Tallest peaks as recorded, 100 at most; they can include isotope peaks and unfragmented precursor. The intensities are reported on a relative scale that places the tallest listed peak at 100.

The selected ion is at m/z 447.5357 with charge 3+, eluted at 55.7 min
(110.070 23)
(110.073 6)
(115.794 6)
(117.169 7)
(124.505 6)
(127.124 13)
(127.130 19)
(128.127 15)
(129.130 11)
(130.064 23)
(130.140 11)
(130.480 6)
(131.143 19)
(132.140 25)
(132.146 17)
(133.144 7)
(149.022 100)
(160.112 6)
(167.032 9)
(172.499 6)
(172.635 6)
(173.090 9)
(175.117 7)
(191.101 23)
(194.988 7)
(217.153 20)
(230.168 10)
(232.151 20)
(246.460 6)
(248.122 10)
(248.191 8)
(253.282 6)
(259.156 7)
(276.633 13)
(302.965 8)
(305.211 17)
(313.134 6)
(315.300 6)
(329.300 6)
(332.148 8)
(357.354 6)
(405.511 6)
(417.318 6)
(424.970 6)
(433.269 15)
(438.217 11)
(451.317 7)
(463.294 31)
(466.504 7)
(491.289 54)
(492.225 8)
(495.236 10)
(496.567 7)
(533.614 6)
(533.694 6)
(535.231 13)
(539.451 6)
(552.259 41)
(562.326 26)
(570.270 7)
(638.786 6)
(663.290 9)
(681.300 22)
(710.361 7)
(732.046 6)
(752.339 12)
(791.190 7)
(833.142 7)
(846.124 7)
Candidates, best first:
1. [TMTpro]-WAEGGGHS[Phospho]R, confident, 99%
PTMs: a TMTpro tag on the N-terminus and phosphorylation on S8 | Formula: C48[13C]7H83N16[15N]2O19P | Theoretical neutral mass: 1339.5995 Da | Precursor error: -10.6 ppm | Explained intensity: 47% | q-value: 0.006 | Protein: Secretogranin-1 (CHGB, P05060) | Protein positions: 123-131 | Measured neutral mass: 1339.585 Da
Marked peaks: [(110.070, "immonium H"), (127.124, "tag reporter"), (127.130, "tag reporter"), (128.127, "tag reporter"), (129.130, "tag reporter"), (130.140, "tag reporter"), (131.143, "tag reporter"), (132.140, "tag reporter"), (132.146, "tag reporter"), (133.144, "tag reporter"), (175.117, "y1"), (191.101, "y3-98^2"), (248.122, "y5-98^2"), (276.633, "y6-98^2"), (438.217, "y4-98"), (463.294, "a1"), (491.289, "b1"), (495.236, "y5-98"), (552.259, "y6-98"), (562.326, "b2"), (681.300, "y7-98"), (752.339, "y8-98")]

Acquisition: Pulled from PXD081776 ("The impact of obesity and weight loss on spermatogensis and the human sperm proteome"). Sample organism: Homo sapiens. Proteins were proteolysed with trypsin. Data were collected with HCD fragmentation on Q Exactive.